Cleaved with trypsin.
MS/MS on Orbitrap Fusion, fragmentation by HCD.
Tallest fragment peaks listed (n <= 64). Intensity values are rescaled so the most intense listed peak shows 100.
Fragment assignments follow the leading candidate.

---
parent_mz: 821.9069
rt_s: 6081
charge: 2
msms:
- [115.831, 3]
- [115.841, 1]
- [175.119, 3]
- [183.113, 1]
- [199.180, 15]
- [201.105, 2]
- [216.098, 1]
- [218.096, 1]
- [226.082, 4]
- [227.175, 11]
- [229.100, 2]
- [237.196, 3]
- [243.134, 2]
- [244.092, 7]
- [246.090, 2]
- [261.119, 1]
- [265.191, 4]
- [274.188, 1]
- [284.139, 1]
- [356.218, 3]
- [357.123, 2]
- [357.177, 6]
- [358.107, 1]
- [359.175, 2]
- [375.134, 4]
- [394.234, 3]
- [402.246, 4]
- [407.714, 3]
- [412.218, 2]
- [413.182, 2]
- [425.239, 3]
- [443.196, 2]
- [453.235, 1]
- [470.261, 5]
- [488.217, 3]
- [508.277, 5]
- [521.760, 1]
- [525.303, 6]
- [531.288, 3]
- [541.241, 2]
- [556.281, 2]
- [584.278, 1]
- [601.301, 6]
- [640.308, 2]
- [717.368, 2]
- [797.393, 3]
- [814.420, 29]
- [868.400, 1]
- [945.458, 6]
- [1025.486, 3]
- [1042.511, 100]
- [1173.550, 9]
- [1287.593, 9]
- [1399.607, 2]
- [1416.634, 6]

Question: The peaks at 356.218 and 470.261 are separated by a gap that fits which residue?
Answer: The gap comes to 114.043. The residue that fits is asparagine (N), residue mass 114.043.

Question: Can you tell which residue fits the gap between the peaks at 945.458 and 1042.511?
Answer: Peak-to-peak difference 97.053; matches proline (P), residue mass 97.053.

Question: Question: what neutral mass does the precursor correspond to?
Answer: Taking the proton mass 1.00728 off the m/z and then multiplying by 2 gives 1641.799 Da.

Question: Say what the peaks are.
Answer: 175.119 y1, 274.188 y2, 402.246 y3, 531.288 y4, 717.368 y5, 814.420 y6, 407.714 y6++, 945.458 y7, 1042.511 y8, 521.760 y8++, 1173.550 y9, 1287.593 y10, 1416.634 y11, 227.175 b2, 356.218 b3, 470.261 b4, 601.301 b5, 797.393 y6-NH3, 1025.486 y8-NH3, 1399.607 y11-NH3, 453.235 b4-NH3, 584.278 b5-NH3, 199.180 a2, 201.105 int(MP-CO), 216.098 int(EN-CO), 218.096 int(NM-CO), 226.082 int(EN-H2O), 229.100 int(MP), 243.134 int(LE), 244.092 int(EN), 246.090 int(NM), 284.139 int(PW), 357.123 int(ENM-H2O), 357.177 int(LEN), 375.134 int(ENM), 413.182 int(PWE), 488.217 int(LENM), 541.241 int(PWEQ), 640.308 int(PWEQV)

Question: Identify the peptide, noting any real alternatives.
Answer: LLENMPMPWEQVR
Confidence: 99%

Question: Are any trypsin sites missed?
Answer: Missed cleavages: none.